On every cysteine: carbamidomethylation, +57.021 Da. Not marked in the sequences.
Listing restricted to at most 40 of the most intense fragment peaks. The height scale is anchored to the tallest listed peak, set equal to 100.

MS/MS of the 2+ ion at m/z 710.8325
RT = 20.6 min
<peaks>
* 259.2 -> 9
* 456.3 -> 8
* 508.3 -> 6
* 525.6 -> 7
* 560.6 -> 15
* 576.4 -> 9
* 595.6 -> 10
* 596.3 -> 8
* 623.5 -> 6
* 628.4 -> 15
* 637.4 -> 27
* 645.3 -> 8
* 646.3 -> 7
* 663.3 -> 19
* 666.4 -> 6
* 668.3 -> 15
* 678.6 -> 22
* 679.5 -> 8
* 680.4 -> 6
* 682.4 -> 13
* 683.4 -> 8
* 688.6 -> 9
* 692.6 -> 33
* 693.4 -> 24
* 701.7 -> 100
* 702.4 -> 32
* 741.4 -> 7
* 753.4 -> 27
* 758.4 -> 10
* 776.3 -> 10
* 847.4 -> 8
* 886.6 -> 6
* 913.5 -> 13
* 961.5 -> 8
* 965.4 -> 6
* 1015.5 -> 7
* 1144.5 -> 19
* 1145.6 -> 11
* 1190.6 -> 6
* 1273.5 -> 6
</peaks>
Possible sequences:
* TETQNALKEEEE: 99%
Modified residues: none
Molecular formula: C57H93N15O27
Calculated mass: 1419.6365 Da
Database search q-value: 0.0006
Order not fixed by the main ion series: T1-E2, T3-Q4
Explained peaks:
<peaks>
* 259.2 -> 9 = ?
* 456.3 -> 8 = ?
* 508.3 -> 6 = b9(2+)
* 525.6 -> 7 = ?
* 560.6 -> 15 = ?
* 576.4 -> 9 = ?
* 595.6 -> 10 = ?
* 596.3 -> 8 = ?
* 623.5 -> 6 = ?
* 628.4 -> 15 = b11-18(2+) or b6-17
* 637.4 -> 27 = b11(2+)
* 645.3 -> 8 = b6
* 646.3 -> 7 = ?
* 663.3 -> 19 = y5
* 666.4 -> 6 = ?
* 668.3 -> 15 = ?
* 678.6 -> 22 = ?
* 679.5 -> 8 = ?
* 680.4 -> 6 = ?
* 682.4 -> 13 = ?
* 683.4 -> 8 = ?
* 688.6 -> 9 = ?
* 692.6 -> 33 = ?
* 693.4 -> 24 = ?
* 701.7 -> 100 = prec-18(2+)
* 702.4 -> 32 = ?
* 741.4 -> 7 = b7-17
* 753.4 -> 27 = ?
* 758.4 -> 10 = b7
* 776.3 -> 10 = y6
* 847.4 -> 8 = y7
* 886.6 -> 6 = b8
* 913.5 -> 13 = ?
* 961.5 -> 8 = y8
* 965.4 -> 6 = ?
* 1015.5 -> 7 = b9
* 1144.5 -> 19 = b10
* 1145.6 -> 11 = b10 13C
* 1190.6 -> 6 = y10
* 1273.5 -> 6 = b11
</peaks>

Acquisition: Spectra were recorded on Orbitrap Fusion ETD using CID fragmentation. Fragment masses are of low resolution, good to about 0.5 m/z. Origin: chemical peptide synthesis.